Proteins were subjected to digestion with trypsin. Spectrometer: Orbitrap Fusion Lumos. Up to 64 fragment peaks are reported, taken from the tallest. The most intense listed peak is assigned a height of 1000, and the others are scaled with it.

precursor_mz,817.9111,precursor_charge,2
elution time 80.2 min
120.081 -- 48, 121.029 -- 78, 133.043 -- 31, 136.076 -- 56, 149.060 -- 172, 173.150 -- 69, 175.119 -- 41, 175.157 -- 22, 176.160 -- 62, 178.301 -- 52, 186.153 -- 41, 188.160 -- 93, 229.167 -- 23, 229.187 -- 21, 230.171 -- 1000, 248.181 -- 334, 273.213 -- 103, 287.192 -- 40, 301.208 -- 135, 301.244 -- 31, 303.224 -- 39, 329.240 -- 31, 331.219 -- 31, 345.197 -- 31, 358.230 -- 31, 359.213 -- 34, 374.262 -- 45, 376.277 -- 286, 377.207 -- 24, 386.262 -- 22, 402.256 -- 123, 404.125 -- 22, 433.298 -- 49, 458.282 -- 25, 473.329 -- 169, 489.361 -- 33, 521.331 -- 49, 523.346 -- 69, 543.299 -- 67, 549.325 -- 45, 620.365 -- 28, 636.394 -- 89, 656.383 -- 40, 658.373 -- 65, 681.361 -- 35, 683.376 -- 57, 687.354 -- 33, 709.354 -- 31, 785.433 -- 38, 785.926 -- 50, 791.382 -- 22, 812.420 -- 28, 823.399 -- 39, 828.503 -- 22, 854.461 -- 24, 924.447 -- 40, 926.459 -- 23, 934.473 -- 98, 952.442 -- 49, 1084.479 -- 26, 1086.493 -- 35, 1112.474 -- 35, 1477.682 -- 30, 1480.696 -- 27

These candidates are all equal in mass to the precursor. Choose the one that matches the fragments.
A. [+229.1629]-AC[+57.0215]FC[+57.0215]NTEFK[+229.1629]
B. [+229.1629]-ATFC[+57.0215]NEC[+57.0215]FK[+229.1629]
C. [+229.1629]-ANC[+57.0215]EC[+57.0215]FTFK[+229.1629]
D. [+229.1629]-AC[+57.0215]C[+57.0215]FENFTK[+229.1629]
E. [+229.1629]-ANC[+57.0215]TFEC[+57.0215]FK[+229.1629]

The answer is B, [+229.1629]-ATFC[+57.0215]NEC[+57.0215]FK[+229.1629]. Matches (b and y ions) = 4 for A, 13 for B, 4 for C, 2 for D and 8 for E.

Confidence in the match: 0.99
Explained peaks: 120.081 (imm(F)); 133.043 (imm(C(cam))); 230.171 (tag ion); 273.213 (a1); 301.208 (b1); 374.262 (a2); 376.277 (y1); 402.256 (b2); 404.125 (int C[+57.0215]NE); 521.331 (a3); 523.346 (y2); 549.325 (b3); 681.361 (a4); 683.376 (y3); 709.354 (b4); 812.420 (y4); 823.399 (b5); 924.447 (a6); 926.459 (y5); 952.442 (b6); 1084.479 (a7); 1086.493 (y6); 1112.474 (b7)